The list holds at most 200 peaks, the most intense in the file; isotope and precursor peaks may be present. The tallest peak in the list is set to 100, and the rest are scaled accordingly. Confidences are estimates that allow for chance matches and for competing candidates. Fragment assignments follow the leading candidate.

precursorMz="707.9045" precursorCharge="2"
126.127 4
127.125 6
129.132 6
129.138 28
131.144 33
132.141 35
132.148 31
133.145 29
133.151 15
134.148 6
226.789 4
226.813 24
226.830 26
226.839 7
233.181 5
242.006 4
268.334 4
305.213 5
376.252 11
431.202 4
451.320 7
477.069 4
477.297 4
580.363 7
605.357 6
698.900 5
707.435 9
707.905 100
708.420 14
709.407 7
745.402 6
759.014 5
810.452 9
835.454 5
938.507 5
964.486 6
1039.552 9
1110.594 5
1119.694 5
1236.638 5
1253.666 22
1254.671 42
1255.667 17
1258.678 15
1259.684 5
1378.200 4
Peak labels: y1+ 451.320, y2+ 580.363, y4+ 810.452, y5+ 938.507, y6+ 1039.552, b1+ 376.252, b2+ 477.297, b3+ 605.357, b5+ 835.454, b6+ 964.486, precursor-H2O++ 698.900, precursor++ 707.905, tag ion 305.213, tag reporter 126.127, tag reporter 127.125, tag reporter 129.132, tag reporter 129.138, tag reporter 131.144, tag reporter 132.141, tag reporter 132.148, tag reporter 133.145, tag reporter 133.151, tag reporter 134.148
Rank 1: [TMTpro]-ATQTEEK[TMTpro]
Certainty: 99%
Could also be: none
Modifications: a TMTpro tag on the N-terminus and a TMTpro tag on K7
Chemical formula: C48[13C]14H105N11[15N]4O21
Intensity explained: 61%
Neutral mass: 1413.794 Da
Order not shown by the fragments: T4-E5

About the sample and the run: Protease for the digest: trypsin. The spectra were recorded on Orbitrap Fusion Lumos.